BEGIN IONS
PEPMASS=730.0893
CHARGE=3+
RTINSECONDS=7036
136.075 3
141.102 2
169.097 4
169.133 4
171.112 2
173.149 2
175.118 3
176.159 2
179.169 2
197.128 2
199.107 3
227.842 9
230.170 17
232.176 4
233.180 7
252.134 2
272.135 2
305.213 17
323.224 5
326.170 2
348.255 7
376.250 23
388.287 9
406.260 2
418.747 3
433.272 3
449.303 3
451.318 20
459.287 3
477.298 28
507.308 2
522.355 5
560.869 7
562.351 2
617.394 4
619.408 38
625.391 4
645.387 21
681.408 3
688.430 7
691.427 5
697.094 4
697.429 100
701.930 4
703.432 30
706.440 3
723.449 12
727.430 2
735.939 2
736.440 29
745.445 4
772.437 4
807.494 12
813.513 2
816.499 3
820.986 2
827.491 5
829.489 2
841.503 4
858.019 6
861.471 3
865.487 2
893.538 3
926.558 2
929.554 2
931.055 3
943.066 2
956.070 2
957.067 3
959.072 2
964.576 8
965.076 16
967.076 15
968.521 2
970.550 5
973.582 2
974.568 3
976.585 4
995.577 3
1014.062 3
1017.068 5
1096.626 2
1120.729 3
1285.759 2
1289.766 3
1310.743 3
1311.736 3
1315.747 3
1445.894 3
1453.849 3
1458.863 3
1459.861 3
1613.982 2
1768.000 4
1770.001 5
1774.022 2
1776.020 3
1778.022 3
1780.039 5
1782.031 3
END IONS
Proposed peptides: {"[+304.2071]-ATPAPVEK[+304.2071]S[+79.9663]PAK[+304.2071]": "confident"}
Molecular formula: C77[13C]21H166N17[15N]6O29P
Monoisotopic mass: 2187.2486 Da
Mass error: -1.2 ppm
Intensity explained: 59%
Bonds covered: 9 of 11
Organism: Homo sapiens
Fragment ions:
mz,ion
451.318,y(1)
522.355,y(2)
619.408,y(3)
772.437,y(8) 2+
376.250,b(1)
477.298,b(2)
645.387,b(4)
841.503,b(6)
970.550,b(7)
701.930,b(8) 2+
688.430,y(4)-H3PO4
1120.729,y(5)-H3PO4
560.869,y(5)-H3PO4 2+
625.391,y(6)-H3PO4 2+
1445.894,y(8)-H3PO4
723.449,y(8)-H3PO4 2+
1613.982,y(10)-H3PO4
807.494,y(10)-H3PO4 2+
858.019,y(11)-H3PO4 2+
459.287,b(2)-H2O
736.440,b(9)-H3PO4 2+
348.255,a(1)
449.303,a(2)
617.394,a(4)
813.513,a(6)
697.429,parent-H3PO4 3+
141.102,internal PA-CO
169.097,internal PA
169.133,internal PV-CO
171.112,internal TP-CO
197.128,internal PV
199.107,internal TP
326.170,internal PVE
562.351,internal EK[+304.2071]
926.558,internal PAPVEK[+304.2071]
305.213,intact tag

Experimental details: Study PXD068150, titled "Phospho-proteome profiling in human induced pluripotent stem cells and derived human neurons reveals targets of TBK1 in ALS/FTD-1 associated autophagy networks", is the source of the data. Organism of origin: Homo sapiens. Experimental condition: method: TMTpro 18-plex, Orbitrap HCD MS2. Digestion was done with trypsin. Fragmentation was done with HCD.